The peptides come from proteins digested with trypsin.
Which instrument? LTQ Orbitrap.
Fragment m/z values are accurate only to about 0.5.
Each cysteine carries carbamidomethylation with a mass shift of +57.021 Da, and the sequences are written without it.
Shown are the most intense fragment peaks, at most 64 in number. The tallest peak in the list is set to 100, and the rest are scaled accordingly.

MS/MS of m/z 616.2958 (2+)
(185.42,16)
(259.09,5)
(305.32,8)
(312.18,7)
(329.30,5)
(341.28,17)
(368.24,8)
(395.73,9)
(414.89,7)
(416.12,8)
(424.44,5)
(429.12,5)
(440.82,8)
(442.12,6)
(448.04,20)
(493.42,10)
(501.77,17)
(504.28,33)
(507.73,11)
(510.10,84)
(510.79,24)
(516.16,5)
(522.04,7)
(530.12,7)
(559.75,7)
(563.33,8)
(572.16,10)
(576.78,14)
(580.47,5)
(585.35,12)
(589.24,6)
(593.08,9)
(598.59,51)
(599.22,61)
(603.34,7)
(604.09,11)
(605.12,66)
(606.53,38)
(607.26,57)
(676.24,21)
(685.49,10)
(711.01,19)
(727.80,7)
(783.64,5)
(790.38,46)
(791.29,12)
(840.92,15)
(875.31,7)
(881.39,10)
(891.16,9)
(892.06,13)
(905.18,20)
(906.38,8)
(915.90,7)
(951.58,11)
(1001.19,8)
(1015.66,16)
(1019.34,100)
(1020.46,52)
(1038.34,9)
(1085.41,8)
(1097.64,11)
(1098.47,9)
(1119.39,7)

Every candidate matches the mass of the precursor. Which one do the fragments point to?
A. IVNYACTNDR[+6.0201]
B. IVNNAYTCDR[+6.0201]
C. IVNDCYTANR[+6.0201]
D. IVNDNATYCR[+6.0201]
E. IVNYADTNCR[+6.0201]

Option: D; peptide: IVNDNATYCR[+6.0201].

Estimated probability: 99%
Peak assignments:
  341.28 y2
  395.73 y6 2+
  442.12 b4
  504.28 y3
  510.10 y8 2+
  559.75 y9 2+
  605.12 y4
  607.26 parent-H2O 2+
  676.24 y5
  790.38 y6
  791.29 y6 M+1
  891.16 b8
  905.18 y7
  906.38 y7 M+1
  1019.34 y8
  1020.46 y8 M+1